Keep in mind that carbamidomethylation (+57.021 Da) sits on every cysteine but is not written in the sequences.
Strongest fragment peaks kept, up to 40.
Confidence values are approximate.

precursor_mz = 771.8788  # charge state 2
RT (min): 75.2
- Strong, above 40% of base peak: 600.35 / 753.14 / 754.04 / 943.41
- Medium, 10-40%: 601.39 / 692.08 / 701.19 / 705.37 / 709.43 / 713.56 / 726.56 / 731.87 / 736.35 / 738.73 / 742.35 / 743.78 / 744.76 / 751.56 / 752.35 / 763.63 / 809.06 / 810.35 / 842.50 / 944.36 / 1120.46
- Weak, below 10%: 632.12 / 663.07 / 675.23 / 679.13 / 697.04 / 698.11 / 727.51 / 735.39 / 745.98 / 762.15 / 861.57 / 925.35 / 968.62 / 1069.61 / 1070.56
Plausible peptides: {"GFFADYEIPN(+0.98)LQK": 0.35, "GFFADYEIPNLQ(+0.98)K": 0.25, "anything else": 0.40}
These differ only in where the modification sits.
Neutral mass: 1541.743 Da
Identified fragments (first sequence):
- 600.35: y5
- 943.41: b8
- 713.56: y6
- 944.36: b8 isotope
- 701.19: b6
- 1120.46: y9
- 601.39: y5 isotope
- 842.50: y7
- 925.35: b8-H2O

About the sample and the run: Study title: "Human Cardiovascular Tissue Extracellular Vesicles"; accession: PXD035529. Sample details: organism: Homo sapiens; material: aortic valve tissue extracellular vesicles. Proteins were cut into peptides with trypsin. Instrument: Orbitrap Fusion Lumos, CID. Fragments were measured at unit resolution, so match them within 0.5 m/z.